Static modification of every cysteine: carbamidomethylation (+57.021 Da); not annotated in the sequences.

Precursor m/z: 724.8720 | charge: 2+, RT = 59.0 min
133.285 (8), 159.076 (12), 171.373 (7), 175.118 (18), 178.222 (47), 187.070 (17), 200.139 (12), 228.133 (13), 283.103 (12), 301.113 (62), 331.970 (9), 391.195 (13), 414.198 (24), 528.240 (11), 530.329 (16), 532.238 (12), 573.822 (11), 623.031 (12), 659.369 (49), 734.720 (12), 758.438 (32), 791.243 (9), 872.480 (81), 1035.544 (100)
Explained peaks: {"y1 +R": 175.118, "y4 +ELI": 530.329, "y5 +E": 659.369, "y6 +V": 758.438, "y7 +N": 872.480, "y8 +Y": 1035.544, "b2 +DA": 187.070, "b3 +N": 301.113, "b4 +L": 414.198, "b3-H2O": 283.103, "a2": 159.076, "internal NL-CO": 200.139, "internal NL": 228.133, "internal NLY": 391.195}
Peptide call: DANLYNVEELIR 99%
Modified residues: none
Matched intensity: 77%
Bond coverage: 8 of 11
Observed mass: 1447.729 Da

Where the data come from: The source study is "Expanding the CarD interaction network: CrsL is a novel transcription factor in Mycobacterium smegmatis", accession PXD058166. The specimen is from Mycolicibacterium smegmatis. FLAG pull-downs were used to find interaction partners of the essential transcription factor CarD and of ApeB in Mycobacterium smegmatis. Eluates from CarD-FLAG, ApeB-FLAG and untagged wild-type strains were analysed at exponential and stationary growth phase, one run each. Experimental condition: material: cells; genotype: wild type (untagged); time: stationary phase (24 h); medium: Middlebrook 7H9 with 0.2% glycerol and 0.05% Tween 80; extract: anti-FLAG immunoprecipitation eluate. Peptides were generated by digestion with trypsin. For these measurements the instrument was Orbitrap Fusion Lumos and fragmentation was done by HCD.